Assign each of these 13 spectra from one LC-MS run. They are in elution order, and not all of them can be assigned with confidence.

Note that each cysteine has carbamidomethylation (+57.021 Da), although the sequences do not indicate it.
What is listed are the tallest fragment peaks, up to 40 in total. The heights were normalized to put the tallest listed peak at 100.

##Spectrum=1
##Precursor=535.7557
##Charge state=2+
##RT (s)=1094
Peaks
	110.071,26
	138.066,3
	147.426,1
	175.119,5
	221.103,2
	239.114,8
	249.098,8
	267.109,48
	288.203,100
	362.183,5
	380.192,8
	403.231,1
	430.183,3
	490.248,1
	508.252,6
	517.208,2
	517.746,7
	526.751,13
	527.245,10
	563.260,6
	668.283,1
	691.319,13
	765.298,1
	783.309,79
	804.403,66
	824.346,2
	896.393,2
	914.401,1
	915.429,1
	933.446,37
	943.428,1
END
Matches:
  HELQCDLR	0.99
Residues whose order the peaks leave open: none
Assigned peaks: 288.203 y2; 783.309 b6; 804.403 y6; 267.109 b2; 933.446 y7; 110.071 imm H; 526.751 p-H2O²⁺; 691.319 y5; 527.245 p-NH3²⁺; 239.114 a2; 380.192 b3; 249.098 b2-H2O; 563.260 y4; 508.252 b4; 362.183 b3-H2O; 175.119 y1; 896.393 b7; 517.208 internal-LQCD; 403.231 y3; 668.283 b5; 765.298 b6-H2O; 915.429 y7-H2O

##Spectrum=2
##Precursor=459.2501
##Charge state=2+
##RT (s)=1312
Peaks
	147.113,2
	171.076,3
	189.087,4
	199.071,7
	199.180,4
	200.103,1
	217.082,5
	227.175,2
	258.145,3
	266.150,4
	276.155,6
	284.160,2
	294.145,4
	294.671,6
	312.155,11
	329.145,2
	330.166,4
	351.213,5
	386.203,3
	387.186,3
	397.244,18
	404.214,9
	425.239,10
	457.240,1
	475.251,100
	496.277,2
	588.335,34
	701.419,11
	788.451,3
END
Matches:
  ESLIAQEK	0.99
Residues whose order the peaks leave open: none
Assigned peaks: 475.251 y4; 588.335 y5; 312.155 b3-H2O; 701.419 y6; 425.239 b4-H2O; 404.214 y3; 199.071 b2-H2O; 294.671 y5²⁺; 276.155 y2; 217.082 b2; 351.213 y6²⁺; 199.180 internal-LI-CO; 330.166 b3; 189.087 a2; 387.186 y3-NH3; 386.203 y3-H2O; 258.145 y2-H2O; 788.451 y7; 496.277 b5-H2O; 147.113 y1; 329.145 internal-AQE; 227.175 internal-LI; 457.240 y4-H2O; 200.103 internal-AQ

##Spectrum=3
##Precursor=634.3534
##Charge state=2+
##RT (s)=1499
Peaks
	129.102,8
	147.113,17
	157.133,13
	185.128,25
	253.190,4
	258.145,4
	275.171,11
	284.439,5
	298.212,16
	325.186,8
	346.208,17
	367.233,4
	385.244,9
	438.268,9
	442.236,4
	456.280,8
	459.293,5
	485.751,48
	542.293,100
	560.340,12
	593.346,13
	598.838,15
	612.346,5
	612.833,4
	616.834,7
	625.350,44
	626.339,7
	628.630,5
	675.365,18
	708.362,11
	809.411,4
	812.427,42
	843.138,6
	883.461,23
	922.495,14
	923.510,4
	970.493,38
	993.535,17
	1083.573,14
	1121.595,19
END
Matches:
  ALLSAHDTIAQK	0.99
Residues whose order the peaks leave open: none
Assigned peaks: 542.293 y10²⁺; 485.751 y9²⁺; 625.350 p-H2O²⁺; 812.427 y7; 970.493 y9; 185.128 b2; 883.461 y8; 1121.595 b11; 675.365 y6; 147.113 y1; 346.208 y3; 993.535 b10; 298.212 b3; 598.838 y11²⁺; 922.495 b9; 1083.573 y10; 593.346 b6; 157.133 a2; 560.340 y5; 708.362 b7; 275.171 y2; 385.244 b4; 438.268 b5-H2O; 129.102 y1-H2O; 456.280 b5; 459.293 y4; 809.411 b8; 442.236 y8²⁺; 258.145 y2-NH3; 367.233 b4-H2O

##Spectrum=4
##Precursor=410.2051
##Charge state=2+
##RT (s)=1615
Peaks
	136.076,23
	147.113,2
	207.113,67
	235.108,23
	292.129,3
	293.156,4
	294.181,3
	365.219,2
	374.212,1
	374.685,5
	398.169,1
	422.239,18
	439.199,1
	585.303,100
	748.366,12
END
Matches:
  AYYGAFK	0.99
Residues whose order the peaks leave open: none
Assigned peaks: 585.303 y5; 207.113 a2; 235.108 b2; 136.076 imm Y; 422.239 y4; 748.366 y6; 374.685 y6²⁺; 293.156 y5²⁺; 294.181 y2; 292.129 internal-YGA; 147.113 y1; 365.219 y3; 439.199 internal-YGAF; 398.169 b3

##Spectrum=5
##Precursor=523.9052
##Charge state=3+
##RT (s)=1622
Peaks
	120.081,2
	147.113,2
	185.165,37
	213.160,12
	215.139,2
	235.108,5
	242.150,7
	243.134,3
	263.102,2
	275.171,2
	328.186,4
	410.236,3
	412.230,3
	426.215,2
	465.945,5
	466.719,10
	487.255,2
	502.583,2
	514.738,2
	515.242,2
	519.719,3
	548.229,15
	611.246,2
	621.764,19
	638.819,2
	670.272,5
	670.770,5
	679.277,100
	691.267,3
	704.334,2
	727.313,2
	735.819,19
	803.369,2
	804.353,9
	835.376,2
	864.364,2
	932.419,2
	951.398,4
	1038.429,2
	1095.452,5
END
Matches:
  VIDFGSSCYEHQK	0.99
Residues whose order the peaks leave open: Y9-E10
Assigned peaks: 679.277 y11²⁺; 185.165 a2; 735.819 y12²⁺; 621.764 y10²⁺; 548.229 y9²⁺; 213.160 b2; 235.108 internal-DF-CO; 670.770 y11-NH3²⁺; 670.272 y11-H2O²⁺; 1095.452 y9; 328.186 b3; 951.398 y7; 519.719 y8²⁺; 412.230 y3; 864.364 y6; 263.102 internal-DF; 275.171 y2; 704.334 y5; 147.113 y1; 1038.429 y8; 120.081 imm F

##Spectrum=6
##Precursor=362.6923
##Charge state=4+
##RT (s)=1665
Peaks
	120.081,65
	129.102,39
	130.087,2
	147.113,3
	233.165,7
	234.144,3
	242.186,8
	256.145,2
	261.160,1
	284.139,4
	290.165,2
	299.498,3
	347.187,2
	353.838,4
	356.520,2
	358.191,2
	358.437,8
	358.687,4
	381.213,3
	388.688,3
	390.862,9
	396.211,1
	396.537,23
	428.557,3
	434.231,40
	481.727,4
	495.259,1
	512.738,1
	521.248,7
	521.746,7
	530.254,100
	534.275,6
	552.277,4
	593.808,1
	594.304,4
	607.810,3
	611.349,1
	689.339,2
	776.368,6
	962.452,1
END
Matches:
  FLKPWSHGNFSK	0.99
Residues whose order the peaks leave open: none
Assigned peaks: 530.254 y9²⁺; 120.081 imm F; 434.231 y11³⁺; 129.102 y1-H2O; 396.537 y10³⁺; 358.437 p-NH3⁴⁺; 242.186 internal-LK; 521.746 y9-NH3²⁺; 521.248 y9-H2O²⁺; 233.165 a2; 534.275 b9²⁺; 776.368 y7; 358.687 p-NH3⁴⁺ iso1; 594.304 y10²⁺; 284.139 internal-PW; 552.277 y5; 481.727 y8²⁺; 353.838 y9³⁺; 381.213 y3; 388.688 y7²⁺; 299.498 b7³⁺; 607.810 b10²⁺; 234.144 y2; 147.113 y1; 256.145 internal-PW-CO; 130.087 y1-NH3; 356.520 b9³⁺; 358.191 p-H2O⁴⁺; 689.339 y6; 261.160 b2; 495.259 y4; 962.452 y8

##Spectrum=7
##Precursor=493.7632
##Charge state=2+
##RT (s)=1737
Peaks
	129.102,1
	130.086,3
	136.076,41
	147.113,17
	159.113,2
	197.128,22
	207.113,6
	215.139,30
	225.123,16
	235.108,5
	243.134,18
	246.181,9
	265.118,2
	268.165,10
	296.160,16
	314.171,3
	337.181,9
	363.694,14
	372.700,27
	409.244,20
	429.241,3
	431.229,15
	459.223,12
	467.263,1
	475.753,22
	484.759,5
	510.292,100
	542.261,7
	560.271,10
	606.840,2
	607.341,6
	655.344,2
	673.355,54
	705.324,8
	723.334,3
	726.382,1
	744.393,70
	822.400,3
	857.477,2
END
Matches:
  ELAYTYVK	0.99
Residues whose order the peaks leave open: none
Assigned peaks: 510.292 y4; 744.393 y6; 673.355 y5; 136.076 imm Y; 215.139 a2; 372.700 y6²⁺; 409.244 y3; 243.134 b2; 147.113 y1; 296.160 b3-H2O; 225.123 b2-H2O; 363.694 y6-H2O²⁺; 459.223 b4-H2O; 560.271 b5-H2O; 337.181 y5²⁺; 246.181 y2; 207.113 internal-AY-CO; 235.108 internal-AY; 484.759 p-H2O²⁺; 314.171 b3; 429.241 y7²⁺; 723.334 b6-H2O; 130.086 y1-NH3; 822.400 b7-H2O; 655.344 y5-H2O; 265.118 internal-YT; 857.477 y7; 129.102 y1-H2O; 726.382 y6-H2O

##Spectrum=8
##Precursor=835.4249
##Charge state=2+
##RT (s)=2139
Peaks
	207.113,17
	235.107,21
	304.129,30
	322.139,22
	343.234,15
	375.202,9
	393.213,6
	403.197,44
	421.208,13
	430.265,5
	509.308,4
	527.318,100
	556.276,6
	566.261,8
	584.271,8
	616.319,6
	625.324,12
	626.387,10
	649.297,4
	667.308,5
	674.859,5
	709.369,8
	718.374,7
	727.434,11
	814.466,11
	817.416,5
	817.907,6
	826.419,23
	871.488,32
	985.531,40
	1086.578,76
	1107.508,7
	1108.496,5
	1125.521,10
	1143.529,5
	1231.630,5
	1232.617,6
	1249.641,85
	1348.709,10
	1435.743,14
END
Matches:
  SFSVYTNGSTVPSPVK	0.99
Residues whose order the peaks leave open: S1-F2, P14-K16
Assigned peaks: 527.318 y5; 1249.641 y12; 1086.578 y11; 403.197 b4-H2O; 985.531 y10; 871.488 y9; 304.129 b3-H2O; 826.419 p-H2O²⁺; 322.139 b3; 235.107 b2; 207.113 a2; 343.234 y3; 1435.743 y14; 421.208 b4; 625.324 y12²⁺; 814.466 y8; 727.434 y7; 1125.521 b11-H2O; 626.387 y6; 1348.709 y13; 709.369 y14-H2O²⁺; 566.261 b5-H2O; 584.271 b5; 718.374 y14²⁺; 1232.617 y12-NH3; 556.276 a5; 393.213 a4; 616.319 y12-H2O²⁺; 1231.630 y12-H2O; 667.308 b6-H2O; 674.859 y13²⁺; 1143.529 b11; 430.265 y4; 509.308 y5-H2O

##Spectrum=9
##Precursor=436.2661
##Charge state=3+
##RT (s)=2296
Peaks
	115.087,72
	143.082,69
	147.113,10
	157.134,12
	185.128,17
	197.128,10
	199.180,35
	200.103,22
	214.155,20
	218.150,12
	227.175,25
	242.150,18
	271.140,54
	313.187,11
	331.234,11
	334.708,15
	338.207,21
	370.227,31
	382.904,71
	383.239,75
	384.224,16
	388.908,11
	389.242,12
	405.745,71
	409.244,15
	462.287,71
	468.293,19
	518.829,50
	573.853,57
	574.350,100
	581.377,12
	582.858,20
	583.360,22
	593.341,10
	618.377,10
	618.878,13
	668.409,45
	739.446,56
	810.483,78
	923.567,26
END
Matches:
  AAQLLAASLHLAK	0.99
Residues whose order the peaks leave open: none
Assigned peaks: 574.350 y11-NH3²⁺; 810.483 y8; 115.087 a2; 405.745 y8²⁺; 462.287 y9²⁺; 143.082 b2; 573.853 y11-H2O²⁺; 739.446 y7; 271.140 b3; 518.829 y10²⁺; 668.409 y6; 199.180 internal-LL-CO; 370.227 y7²⁺; 923.567 y9; 227.175 internal-LL; 583.360 y11²⁺ iso1; 200.103 internal-AQ; 582.858 y11²⁺; 214.155 internal-QL-CO; 468.293 y4; 242.150 internal-QL; 185.128 internal-LA; 384.224 b4; 334.708 y6²⁺; 618.878 y12²⁺ iso1; 581.377 y5; 157.134 internal-LA-CO; 389.242 y11³⁺ iso1; 218.150 y2; 331.234 y3; 388.908 y11³⁺; 313.187 internal-AQL; 618.377 y12²⁺; 147.113 y1

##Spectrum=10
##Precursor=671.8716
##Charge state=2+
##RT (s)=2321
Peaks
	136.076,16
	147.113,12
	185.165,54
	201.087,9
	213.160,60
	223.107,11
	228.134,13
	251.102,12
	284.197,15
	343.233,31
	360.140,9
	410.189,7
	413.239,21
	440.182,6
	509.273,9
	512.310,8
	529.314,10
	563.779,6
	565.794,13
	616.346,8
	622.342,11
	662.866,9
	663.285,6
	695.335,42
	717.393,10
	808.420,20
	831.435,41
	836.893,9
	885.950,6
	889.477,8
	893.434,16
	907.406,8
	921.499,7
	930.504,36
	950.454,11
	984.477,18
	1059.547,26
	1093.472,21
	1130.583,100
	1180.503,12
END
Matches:
  VLAEVNTSWPVK	0.99
Residues whose order the peaks leave open: P10-V11
Assigned peaks: 1130.583 y10; 213.160 b2; 185.165 a2; 831.435 y7; 930.504 y8; 343.233 y3; 1059.547 y9; 413.239 b4; 284.197 b3; 565.794 y10²⁺; 147.113 y1; 622.342 y11²⁺; 717.393 y6; 529.314 y4; 662.866 p-H2O²⁺; 201.087 internal-AE; 512.310 b5; 616.346 y5

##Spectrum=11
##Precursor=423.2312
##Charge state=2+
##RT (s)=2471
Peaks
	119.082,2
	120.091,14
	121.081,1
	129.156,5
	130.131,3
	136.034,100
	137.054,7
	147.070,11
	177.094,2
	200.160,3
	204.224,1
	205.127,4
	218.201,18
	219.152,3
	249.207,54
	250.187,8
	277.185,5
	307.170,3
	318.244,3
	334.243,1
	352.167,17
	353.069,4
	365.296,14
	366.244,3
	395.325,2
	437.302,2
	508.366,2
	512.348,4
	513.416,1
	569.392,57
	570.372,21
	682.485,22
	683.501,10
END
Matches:
  YLGFFAK	0.60
Assigned peaks: nothing assigned

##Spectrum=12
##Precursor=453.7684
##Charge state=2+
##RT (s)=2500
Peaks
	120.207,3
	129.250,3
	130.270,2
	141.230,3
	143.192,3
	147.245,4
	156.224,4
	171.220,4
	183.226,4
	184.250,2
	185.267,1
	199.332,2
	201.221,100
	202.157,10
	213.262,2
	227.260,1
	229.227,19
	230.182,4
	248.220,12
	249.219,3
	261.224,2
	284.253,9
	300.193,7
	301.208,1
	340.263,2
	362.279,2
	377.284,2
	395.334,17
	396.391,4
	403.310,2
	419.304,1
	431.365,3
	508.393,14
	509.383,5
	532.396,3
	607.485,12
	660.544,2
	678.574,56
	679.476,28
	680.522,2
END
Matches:
  DIAVIFTK	0.60
Assigned peaks: nothing assigned

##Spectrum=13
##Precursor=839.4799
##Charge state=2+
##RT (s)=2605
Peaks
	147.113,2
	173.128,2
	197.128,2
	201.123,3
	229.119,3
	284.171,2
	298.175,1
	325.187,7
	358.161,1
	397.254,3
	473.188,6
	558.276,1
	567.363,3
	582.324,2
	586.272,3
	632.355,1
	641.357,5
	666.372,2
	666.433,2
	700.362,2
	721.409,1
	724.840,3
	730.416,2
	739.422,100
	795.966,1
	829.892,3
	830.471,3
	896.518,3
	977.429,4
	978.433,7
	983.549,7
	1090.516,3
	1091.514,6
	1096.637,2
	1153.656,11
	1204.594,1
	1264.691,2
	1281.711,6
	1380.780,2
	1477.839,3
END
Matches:
  SLPVQGLSETVGILHK	0.99
Residues whose order the peaks leave open: E9-T10, G12-I13
Assigned peaks: 739.422 y14²⁺; 1153.656 y11; 983.549 y9; 325.187 internal-PVQ; 1281.711 b13; 641.357 y12²⁺; 201.123 b2; 567.363 y5; 397.254 y3; 830.471 p-H2O²⁺; 1477.839 y14; 896.518 y8; 284.171 y2; 173.128 a2; 730.416 y14-H2O²⁺; 197.128 internal-PV; 1096.637 y10; 1380.780 y13; 1264.691 b13-NH3; 666.433 y6; 147.113 y1; 582.324 b6; 632.355 y12-H2O²⁺; 795.966 y15²⁺; 298.175 b3

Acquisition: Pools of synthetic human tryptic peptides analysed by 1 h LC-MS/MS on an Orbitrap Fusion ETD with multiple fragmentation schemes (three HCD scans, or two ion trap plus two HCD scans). Experimental condition: run type: standard. Fragmented using HCD. Origin: chemical peptide synthesis.